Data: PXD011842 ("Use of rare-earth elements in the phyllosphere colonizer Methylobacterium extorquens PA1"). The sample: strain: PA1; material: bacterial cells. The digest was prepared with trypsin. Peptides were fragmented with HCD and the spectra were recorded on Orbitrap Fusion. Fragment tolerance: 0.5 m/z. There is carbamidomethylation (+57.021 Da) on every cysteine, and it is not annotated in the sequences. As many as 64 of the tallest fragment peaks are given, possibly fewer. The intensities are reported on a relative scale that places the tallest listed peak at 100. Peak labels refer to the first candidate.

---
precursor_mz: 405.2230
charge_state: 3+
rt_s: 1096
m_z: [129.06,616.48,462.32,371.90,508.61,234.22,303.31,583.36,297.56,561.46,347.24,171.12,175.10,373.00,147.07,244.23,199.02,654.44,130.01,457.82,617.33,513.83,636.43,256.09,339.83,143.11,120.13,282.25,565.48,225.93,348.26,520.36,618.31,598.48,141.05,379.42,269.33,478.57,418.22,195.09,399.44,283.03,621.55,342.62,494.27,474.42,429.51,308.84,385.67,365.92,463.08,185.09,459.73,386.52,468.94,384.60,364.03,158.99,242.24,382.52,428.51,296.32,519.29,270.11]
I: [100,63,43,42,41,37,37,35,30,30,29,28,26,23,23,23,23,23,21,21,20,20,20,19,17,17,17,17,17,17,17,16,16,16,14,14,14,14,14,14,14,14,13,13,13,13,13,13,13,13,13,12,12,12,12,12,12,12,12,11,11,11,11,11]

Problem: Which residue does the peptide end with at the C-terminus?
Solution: Arginine, symbol R.

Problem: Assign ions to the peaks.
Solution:
mz,ion
175.10,y1 +R
303.31,y3 +AG
418.22,y4 +D
519.29,y5 +T
616.48,y6 +P
308.84,y6^2
429.51,y8^2 +LK
457.82,y9^2 +G
508.61,y10^2 +T
371.90,y11^3 +P
199.02,b2 +TP
598.48,b6
520.36,b11^2
171.12,a2
617.33,y6+i

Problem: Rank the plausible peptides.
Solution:
* TPTGLKPTDAGR (near certain)

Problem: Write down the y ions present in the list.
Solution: y1, y3, y4, y5, y6, y8, y9, y10 and y11.

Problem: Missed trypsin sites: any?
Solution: Zero missed sites.

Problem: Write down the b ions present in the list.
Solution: b2, b6 and b11.

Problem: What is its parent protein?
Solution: HTH-type transcriptional regulator CbbR (TK0001_5212, A0A2N9AWX1), residues 54 to 65; number of other genes with the same peptide: 3.